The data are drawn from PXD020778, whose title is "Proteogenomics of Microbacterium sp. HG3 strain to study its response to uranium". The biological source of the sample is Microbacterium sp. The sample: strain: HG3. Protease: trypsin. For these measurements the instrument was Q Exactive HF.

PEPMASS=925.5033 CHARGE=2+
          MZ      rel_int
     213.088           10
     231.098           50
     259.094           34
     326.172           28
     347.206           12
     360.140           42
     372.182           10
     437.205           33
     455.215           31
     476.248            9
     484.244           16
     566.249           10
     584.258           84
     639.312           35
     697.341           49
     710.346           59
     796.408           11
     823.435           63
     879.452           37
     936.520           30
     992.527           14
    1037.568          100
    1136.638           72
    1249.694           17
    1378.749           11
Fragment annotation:
347.206  y3
476.248  y4
639.312  y5
710.346  y6
823.435  y7
936.520  y8
1037.568  y9
1136.638  y10
326.172  b3-NH3
455.215  b4-NH3
584.258  b5-NH3
697.341  b6-NH3
796.408  b7-NH3
213.088  int TE-H2O
231.098  int TE
259.094  int EE
360.140  int TEE
Leading candidate: QLTEELVTLLAYEATR, probability 99%
Modified residues: none | Chemical formula: C82H136N20O28 | Monoisotopic mass: 1848.9833 Da | Mass error: +4.7 ppm | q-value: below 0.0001 | Observed mass: 1848.992 Da